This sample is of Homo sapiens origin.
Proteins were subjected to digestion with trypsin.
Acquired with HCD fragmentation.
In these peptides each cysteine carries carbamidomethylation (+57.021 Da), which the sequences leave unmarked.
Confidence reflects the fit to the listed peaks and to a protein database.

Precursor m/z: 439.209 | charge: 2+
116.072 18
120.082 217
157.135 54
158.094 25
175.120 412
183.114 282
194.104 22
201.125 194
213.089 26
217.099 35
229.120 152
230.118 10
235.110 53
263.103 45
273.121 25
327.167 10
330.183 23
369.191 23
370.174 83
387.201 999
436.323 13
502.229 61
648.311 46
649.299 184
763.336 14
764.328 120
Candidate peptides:
1) LDFN[+0.9840]PDR, probability 0.99
Intensity explained: 83% | Backbone bonds with an ion: 5 of 6 | Source protein: Lanosterol 14-alpha demethylase (CYP51A1, Q16850) | Precursor neutral mass: 876.403 Da
Peak labels: imm(F) at 120.082; y1-17 at 158.094; y1 at 175.120; a2 at 201.125; int. N[+0.9840]P at 213.089; b2 at 229.120; int. DF-28 at 235.110; int. DF at 263.103; y2-17 at 273.121; y3-18 at 369.191; y3-17 at 370.174; y3 at 387.201; y4 at 502.229; y5 at 649.299; y6 at 764.328